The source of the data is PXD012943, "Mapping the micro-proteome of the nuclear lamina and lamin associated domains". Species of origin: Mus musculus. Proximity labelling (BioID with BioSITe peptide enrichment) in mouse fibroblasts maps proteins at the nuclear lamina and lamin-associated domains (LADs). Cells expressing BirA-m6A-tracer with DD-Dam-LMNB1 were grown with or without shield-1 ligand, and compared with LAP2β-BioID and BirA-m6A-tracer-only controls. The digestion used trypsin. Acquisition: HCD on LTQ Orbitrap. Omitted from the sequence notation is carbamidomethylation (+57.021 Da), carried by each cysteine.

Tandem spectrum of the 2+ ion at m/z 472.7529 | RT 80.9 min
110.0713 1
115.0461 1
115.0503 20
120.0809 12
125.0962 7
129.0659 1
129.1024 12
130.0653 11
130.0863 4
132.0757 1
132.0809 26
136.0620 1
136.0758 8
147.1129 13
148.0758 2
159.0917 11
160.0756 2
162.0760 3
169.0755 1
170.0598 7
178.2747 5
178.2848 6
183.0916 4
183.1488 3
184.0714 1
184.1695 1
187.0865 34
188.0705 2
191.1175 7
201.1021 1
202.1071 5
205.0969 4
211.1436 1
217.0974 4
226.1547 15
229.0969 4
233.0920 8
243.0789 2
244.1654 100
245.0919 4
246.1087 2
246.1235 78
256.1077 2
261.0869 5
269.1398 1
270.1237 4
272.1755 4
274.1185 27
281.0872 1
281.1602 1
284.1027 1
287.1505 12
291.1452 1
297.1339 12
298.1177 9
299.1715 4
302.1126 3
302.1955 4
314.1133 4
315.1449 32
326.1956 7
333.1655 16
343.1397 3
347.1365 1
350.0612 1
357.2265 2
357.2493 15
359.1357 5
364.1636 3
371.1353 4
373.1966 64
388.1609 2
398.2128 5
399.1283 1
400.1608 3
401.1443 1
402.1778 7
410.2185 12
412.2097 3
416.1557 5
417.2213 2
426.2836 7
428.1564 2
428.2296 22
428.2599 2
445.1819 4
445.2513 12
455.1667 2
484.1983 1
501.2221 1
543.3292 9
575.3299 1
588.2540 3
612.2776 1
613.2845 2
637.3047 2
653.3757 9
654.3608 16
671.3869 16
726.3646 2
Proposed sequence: SWQWLPK - 99%
Modified residues: none
Precursor mass error: -0.4 ppm
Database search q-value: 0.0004
Protein's organism: Mus musculus
Neutral mass: 943.491 Da
Order not shown by the fragments: S1-W2
Fragment matches:
y1-H2O: 129.1024
y1-NH3: 130.0863
y1: 147.1129
immonium W: 159.0917
y2-H2O: 226.1547
y2: 244.1654
a2: 246.1235
b2-H2O: 256.1077
b2: 274.1185
y3: 357.2493
b3: 402.1778
internal QWL: 428.2296
internal WQW: 501.2221
y4: 543.3292
b4: 588.2540
y5-NH3: 654.3608
y5: 671.3869